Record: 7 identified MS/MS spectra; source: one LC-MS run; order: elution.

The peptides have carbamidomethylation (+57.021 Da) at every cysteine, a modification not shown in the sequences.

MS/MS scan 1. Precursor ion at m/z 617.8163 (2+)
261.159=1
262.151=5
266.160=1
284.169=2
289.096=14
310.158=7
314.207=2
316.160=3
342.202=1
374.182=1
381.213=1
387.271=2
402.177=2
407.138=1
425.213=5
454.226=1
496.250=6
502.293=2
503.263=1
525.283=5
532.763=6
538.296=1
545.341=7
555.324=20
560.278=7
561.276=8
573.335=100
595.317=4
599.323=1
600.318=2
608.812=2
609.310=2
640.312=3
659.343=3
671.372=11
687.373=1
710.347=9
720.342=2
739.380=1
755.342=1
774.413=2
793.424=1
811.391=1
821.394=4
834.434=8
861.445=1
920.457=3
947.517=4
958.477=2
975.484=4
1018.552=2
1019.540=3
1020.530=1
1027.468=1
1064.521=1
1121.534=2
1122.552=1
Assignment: LEAM[+15.9949]VLHYSR
Estimated probability: 90%
Formula: C54H87N15O16S
Theoretical neutral mass: 1233.6176 Da
Share of listed intensity explained: 12%
Explained peaks:
262.151 y2
425.213 y3
560.278 b5
561.276 y9(2+)
608.812 prec-H2O(2+)
609.310 prec-NH3(2+)
774.413 y6
975.484 y8-NH3
1121.534 y9
Another precursor seems to contribute: CGALYPENLAK (2+), giving b3 289.096, b4 402.177, y6 671.372, y7 834.434, y8 947.517, y9 1018.552

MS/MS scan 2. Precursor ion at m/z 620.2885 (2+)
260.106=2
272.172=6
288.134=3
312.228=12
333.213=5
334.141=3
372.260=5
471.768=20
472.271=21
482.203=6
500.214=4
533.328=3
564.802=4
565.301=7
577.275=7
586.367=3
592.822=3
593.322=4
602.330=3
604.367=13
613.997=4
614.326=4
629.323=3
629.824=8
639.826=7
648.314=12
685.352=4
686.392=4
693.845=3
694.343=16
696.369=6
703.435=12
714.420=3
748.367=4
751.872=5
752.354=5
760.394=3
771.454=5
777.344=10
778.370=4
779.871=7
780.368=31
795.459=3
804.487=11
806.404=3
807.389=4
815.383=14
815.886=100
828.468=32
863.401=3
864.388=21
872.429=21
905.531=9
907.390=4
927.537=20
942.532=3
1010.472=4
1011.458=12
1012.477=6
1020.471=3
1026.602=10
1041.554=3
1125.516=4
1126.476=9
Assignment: LDFSEACRIE
Estimated probability: 90%
Formula: C52H82N14O19S
Theoretical neutral mass: 1238.5601 Da
Share of listed intensity explained: 12%
Explained peaks:
577.275 y4
648.314 y5
777.344 y6
864.388 y7
1011.458 y8
1126.476 y9

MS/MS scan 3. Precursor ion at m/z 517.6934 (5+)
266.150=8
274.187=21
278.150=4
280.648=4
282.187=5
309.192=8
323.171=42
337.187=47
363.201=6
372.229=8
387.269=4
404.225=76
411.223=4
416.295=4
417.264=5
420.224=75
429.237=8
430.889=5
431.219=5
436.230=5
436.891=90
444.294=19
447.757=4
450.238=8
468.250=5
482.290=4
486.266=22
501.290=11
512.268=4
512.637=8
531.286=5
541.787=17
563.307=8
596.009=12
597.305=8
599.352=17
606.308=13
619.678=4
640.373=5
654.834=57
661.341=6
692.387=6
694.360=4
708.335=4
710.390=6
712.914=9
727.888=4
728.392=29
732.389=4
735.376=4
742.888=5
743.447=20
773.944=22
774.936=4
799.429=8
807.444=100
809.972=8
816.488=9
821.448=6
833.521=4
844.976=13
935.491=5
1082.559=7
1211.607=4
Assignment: RTLDLEAPAAPGRPSHVTASIGLVR
Estimated probability: 90%
Formula: C112H190N36O34
Theoretical neutral mass: 2583.4245 Da
Share of listed intensity explained: 26%
From protein: Uncharacterized protein (MXAN_0377, Q1DFC2)
Position in protein: 8-32
Explained peaks:
274.187 y2
337.187 internal PAAP
387.269 y3
411.223 internal LEAP
444.294 y4
468.250 b4-H2O
486.266 b4
596.009 y18(3+)
599.352 b5
619.678 y19(3+)
710.390 b6-H2O
728.392 b6
773.944 y15(2+)
799.429 b7
816.488 y8
844.976 y17(2+)
935.491 b18(2+)

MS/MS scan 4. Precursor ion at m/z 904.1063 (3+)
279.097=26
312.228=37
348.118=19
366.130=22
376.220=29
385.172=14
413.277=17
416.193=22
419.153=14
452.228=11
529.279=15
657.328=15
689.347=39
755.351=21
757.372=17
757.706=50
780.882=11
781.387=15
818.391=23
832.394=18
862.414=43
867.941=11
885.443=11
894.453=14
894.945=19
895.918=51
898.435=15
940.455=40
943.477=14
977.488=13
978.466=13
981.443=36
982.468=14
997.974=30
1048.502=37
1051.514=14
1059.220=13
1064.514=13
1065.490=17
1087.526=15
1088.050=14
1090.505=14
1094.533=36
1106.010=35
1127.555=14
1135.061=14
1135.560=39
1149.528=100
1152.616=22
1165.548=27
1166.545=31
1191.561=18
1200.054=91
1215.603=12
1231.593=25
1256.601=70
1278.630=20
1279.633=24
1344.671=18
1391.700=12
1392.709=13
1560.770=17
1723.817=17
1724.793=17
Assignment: VVLTSDTDGVYTDLHLYEPTDASAK
Estimated probability: 99%
Formula: C119H184N28O44
Theoretical neutral mass: 2709.3021 Da
Share of listed intensity explained: 51%
From protein: DUF2135 domain-containing protein (HNV28_31040, A0A7Y4INV4)
Position in protein: 122-146
Explained peaks:
312.228 b3
376.220 y4
385.172 internal PTDA
413.277 b4
689.347 y7
780.882 y14(2+)
781.387 y14(2+) M+1
818.391 y8
862.414 y15(2+)
898.435 prec-NH3(3+)
940.455 y17(2+)
981.443 y9
997.974 y18(2+)
1048.502 y19(2+)
1094.533 y10
1106.010 y20(2+)
1149.528 y21(2+)
1200.054 y22(2+)
1231.593 y11
1256.601 y23(2+)
1344.671 y12
1560.770 y14
1723.817 y15

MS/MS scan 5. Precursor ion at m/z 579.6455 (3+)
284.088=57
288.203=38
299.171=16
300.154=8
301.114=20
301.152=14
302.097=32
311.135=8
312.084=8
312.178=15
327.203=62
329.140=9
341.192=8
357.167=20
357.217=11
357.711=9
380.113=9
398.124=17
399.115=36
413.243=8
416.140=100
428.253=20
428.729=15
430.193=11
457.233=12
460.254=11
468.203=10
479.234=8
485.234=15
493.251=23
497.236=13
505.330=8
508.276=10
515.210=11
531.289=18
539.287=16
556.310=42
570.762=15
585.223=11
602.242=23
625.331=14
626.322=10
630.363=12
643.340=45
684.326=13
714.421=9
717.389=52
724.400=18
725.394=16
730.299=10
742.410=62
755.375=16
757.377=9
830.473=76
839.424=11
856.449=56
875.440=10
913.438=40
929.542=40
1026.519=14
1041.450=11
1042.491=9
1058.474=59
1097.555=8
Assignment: VQALVEALGTAVEDGHK
Estimated probability: 90%
Formula: C75H125N21O26
Theoretical neutral mass: 1735.9105 Da
Share of listed intensity explained: 8%
Explained peaks:
299.171 b3
341.192 y3
684.326 y6
755.375 y7
913.438 y9
1026.519 y10
1097.555 y11
Another precursor seems to contribute: NLVLSVAGDLR (2+), giving y2 288.203, b3 327.203, y5 531.289, y7 717.389, y8 830.473, y9 929.542

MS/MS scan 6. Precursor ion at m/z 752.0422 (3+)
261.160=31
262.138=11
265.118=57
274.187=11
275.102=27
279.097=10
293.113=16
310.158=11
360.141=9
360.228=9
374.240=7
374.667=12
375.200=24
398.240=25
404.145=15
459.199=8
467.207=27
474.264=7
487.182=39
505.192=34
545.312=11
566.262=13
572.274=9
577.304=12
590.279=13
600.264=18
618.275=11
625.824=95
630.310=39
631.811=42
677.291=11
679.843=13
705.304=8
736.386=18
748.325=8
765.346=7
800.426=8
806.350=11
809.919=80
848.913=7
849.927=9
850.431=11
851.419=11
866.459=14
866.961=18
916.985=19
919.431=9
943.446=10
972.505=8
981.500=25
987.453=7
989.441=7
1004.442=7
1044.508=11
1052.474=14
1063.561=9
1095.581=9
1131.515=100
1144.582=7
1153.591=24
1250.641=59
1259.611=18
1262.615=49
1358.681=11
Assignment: EYETIFLVKPDLTDDNVDK
Estimated probability: 99%
Formula: C101H156N22O36
Theoretical neutral mass: 2253.1053 Da
Share of listed intensity explained: 50%
From protein: Small ribosomal subunit protein bS6 (rpsF, A0AAE6G2Z7)
Position in protein: 12-30
Explained peaks:
261.160 internal IF
262.138 y2
265.118 a2
275.102 b2-H2O
293.113 b2
360.228 internal FLV
374.240 internal IFL
404.145 b3-H2O
505.192 b4-H2O
566.262 y10(2+)
590.279 y5
618.275 b5-H2O
630.310 y11(2+)
679.843 y12(2+)
705.304 y6
736.386 y13(2+)
765.346 b6-H2O
806.350 y7
809.919 y14(2+)
866.459 y15(2+)
866.961 y15(2+) M+1
916.985 y16(2+)
919.431 y8
972.505 y17-H2O(2+)
981.500 y17(2+)
1131.515 y10
1259.611 y11
1358.681 y12
Another precursor seems to contribute: M[+15.9949]QSSLNAQGAPPLSEEYLFR (3+), giving b6 677.291, b7 748.325, y7 943.446, b10 1004.442, y9 1153.591, y10 1250.641

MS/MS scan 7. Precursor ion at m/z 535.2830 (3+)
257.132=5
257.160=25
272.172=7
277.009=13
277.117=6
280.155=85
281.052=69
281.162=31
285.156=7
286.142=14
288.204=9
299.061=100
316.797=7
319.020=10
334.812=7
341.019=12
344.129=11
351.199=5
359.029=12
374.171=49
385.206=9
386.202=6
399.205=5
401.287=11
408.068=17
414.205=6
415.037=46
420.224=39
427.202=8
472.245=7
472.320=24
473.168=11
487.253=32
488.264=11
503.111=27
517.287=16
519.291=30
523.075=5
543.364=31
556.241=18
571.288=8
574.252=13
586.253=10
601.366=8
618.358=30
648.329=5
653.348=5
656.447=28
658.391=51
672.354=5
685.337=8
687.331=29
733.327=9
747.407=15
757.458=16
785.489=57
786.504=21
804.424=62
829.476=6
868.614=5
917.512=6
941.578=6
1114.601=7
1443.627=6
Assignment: EAPFELLGEVVWSK
Estimated probability: 99%
Formula: C76H114N16O22
Theoretical neutral mass: 1602.8294 Da
Share of listed intensity explained: 20%
From protein: Pilus assembly protein PilZ (BHS09_12120, A0A4Y6CYM1)
Position in protein: 67-80
Explained peaks:
420.224 y3
427.202 b4-H2O
519.291 y4
556.241 b5-H2O
574.252 b5
618.358 y5
687.331 b6
747.407 y6
804.424 y7
917.512 y8
Another precursor seems to contribute: AGGVELAALLR (2+), giving b4 285.156, y2 288.204, y3 401.287, y4 472.320, y5 543.364, y6 656.447, y7 785.489, y9 941.578

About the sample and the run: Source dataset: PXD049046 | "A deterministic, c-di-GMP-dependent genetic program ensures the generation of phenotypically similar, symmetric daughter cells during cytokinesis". The sample material stems from Myxococcus xanthus. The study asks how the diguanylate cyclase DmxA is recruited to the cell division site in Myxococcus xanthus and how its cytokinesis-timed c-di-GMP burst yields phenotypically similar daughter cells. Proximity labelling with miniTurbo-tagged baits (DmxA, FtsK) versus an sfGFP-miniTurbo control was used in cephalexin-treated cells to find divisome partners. Recorded for this sample: material: cells; treatment: biotin 100 µM and cephalexin 35 µg/ml; time: 4 h; medium: 1% CTT liquid medium; extract: streptavidin enrichment of biotinylated proteins, on-bead tryptic digest. Protease: trypsin. Measured on Orbitrap Exploris 480 (HCD).